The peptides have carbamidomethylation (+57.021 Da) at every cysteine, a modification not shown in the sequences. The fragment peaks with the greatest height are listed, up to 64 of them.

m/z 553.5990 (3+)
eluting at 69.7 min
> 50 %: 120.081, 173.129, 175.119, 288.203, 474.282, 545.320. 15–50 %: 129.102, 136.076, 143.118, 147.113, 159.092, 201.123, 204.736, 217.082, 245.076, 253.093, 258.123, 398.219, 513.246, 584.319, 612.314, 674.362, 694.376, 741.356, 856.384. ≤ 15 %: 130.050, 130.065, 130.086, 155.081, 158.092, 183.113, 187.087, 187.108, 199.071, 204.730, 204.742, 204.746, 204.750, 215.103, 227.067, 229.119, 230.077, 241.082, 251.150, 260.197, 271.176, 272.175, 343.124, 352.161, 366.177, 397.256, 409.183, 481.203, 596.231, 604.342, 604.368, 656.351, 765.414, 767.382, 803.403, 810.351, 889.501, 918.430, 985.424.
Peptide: FLHDVEDEEAWIR
Confidence: 99%
Elemental formula: C75H107N19O24
Bonds covered: 10 of 12
Order not shown by the fragments: F1-H3
Fragment annotation: F immonium (120.081); y1-17 (158.092); W immonium (159.092); y1 (175.119); internal DV-28 (187.108); internal VE-28 (201.123); internal DV (215.103); internal ED-28 (217.082); internal ED-18 (227.067); internal VE (229.119); internal ED (245.076); internal LH (251.150); internal HD (253.093); internal AW (258.123); y2-17 (271.176); y2 (288.203); internal HDV (352.161); internal LHD (366.177); b3 (398.219); y3 (474.282); internal HDVE (481.203); b4 (513.246); y4 (545.320); a5 (584.319); b5 (612.314); y5-18 (656.351); y5 (674.362); b6 (741.356); y6 (803.403); b7 (856.384); y7 (918.430); b8 (985.424)

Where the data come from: Enzyme used for proteolysis: trypsin. Acquisition instrument: Q Exactive.